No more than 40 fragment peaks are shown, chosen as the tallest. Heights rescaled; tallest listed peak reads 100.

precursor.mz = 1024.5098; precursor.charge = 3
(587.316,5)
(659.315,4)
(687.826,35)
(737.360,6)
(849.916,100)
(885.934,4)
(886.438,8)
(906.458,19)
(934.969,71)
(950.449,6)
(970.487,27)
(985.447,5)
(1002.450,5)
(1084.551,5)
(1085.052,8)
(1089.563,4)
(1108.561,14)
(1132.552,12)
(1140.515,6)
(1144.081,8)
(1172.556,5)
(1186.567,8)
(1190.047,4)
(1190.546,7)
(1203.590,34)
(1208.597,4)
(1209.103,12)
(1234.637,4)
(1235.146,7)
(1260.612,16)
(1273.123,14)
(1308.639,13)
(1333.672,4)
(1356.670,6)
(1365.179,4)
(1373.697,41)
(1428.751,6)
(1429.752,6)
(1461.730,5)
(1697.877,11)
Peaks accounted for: 659.315 -> y5, 886.438 -> y7 +NI, 687.826 -> y11^2, 737.360 -> y12^2 +V, 849.916 -> y14^2 +PQ, 906.458 -> y15^2 +L, 934.969 -> y16^2 +G, 970.487 -> y17^2 +A, 1108.561 -> y19^2 +YL, 1144.081 -> y20^2 +A, 1208.597 -> y21^2 +E, 1273.123 -> y22^2 +E, 1308.639 -> y23^2 +A, 1365.179 -> y24^2 +L, 1132.552 -> b10, 1203.590 -> b11 +A, 1260.612 -> b12 +G, 1373.697 -> b13 +L, 1697.877 -> b16 +PQV, 1002.450 -> b9-NH3, 1186.567 -> b11-NH3, 1356.670 -> b13-NH3
Best hit: DLNLAEEAYLAGLPQVPNNYNIYDHPK
Assignment confidence: 99%
Runners-up: none
Modified residues: none
Formula: C139H207N35O44
Theoretical neutral mass: 3070.5036 Da
Error: +1.3 ppm
Bonds covered: 14 of 26
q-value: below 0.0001

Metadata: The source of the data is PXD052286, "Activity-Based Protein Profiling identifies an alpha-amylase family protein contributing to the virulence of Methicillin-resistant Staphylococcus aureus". The sample material stems from Staphylococcus aureus. Recorded for this sample: strain: USA300 JE2; material: cells; medium: tryptic soy agar with 100 mM MgCl2; time: 24 h growth; extract: streptavidin enrichment of probe-labelled proteins. The proteins had been digested by trypsin. Instrument: LTQ Orbitrap (fragmentation by CID).